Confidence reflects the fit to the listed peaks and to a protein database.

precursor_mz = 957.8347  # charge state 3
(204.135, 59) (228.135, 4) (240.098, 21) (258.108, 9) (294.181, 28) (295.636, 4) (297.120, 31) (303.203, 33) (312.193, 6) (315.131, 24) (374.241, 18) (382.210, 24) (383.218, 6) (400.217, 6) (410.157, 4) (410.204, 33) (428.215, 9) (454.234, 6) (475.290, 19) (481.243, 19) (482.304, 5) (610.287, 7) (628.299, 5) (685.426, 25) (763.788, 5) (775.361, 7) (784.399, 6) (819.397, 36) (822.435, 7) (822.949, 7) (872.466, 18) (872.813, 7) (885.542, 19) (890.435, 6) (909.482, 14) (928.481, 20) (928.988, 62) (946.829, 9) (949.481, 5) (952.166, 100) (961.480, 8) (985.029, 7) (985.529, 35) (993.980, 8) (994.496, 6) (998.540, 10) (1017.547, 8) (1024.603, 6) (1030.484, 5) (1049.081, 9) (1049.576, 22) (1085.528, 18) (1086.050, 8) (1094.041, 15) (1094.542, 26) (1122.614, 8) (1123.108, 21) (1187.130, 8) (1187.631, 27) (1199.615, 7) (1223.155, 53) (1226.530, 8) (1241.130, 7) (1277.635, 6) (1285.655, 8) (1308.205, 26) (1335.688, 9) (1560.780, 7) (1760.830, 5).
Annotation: y2 +GK = 204.14, y3 +V = 303.20, y4 +A = 374.24, y5 +T = 475.29, y7 +PL = 685.43, y9 +SL = 885.54, y15^2+ = 822.44, y17^2+ +PD = 928.48, y18^2+ +L = 985.03, y19^2+ +K = 1049.08, y20^2+ +F = 1122.61, y21^2+ +E = 1187.13, b2 +EQ = 258.11, b3 +G = 315.13, b4 +I = 428.22, b6 +AE = 628.30, b7 +F = 775.36, b17^2+ = 993.98, b19^2+ +SL = 1094.04, b2-18 = 240.10, b3-18 = 297.12, b4-18 = 410.20, b5-18 = 481.24, b6-18 = 610.29, b9-18 = 998.54, b19-17^2+ = 1085.53, b22-17^2+ = 1241.13, a4 = 400.22, precursor-17^3+ = 952.17, int. AVG = 228.14, int. PLT-18 = 294.18, int. PLT = 312.19, y19^2+ M+1 = 1049.58, b19^2+ M+1 = 1094.54
Rank 1: EQGIAEFKLPDRVEC[Carbamidomethyl]VDSLPLTAVGK - secure
Theoretical neutral mass: 2870.4848 Da
Bond coverage: 15 of 25
Protein match: Enterobactin synthase component E (entE, Q8XBV3)
Protein's organism: Escherichia coli
Order not fixed by the main ion series: E1-Q2, P10-D11, R12-D17, S18-L19, P20-L21, G25-K26

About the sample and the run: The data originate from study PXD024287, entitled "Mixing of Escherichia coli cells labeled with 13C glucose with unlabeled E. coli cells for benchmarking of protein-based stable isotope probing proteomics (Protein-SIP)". This one is from Escherichia coli. Recorded for this sample: strain: K-12; material: cell pellet; medium: M9 minimal medium with glucose. The digestion used trypsin. Acquisition details: instrument Q Exactive Plus, fragmentation HCD.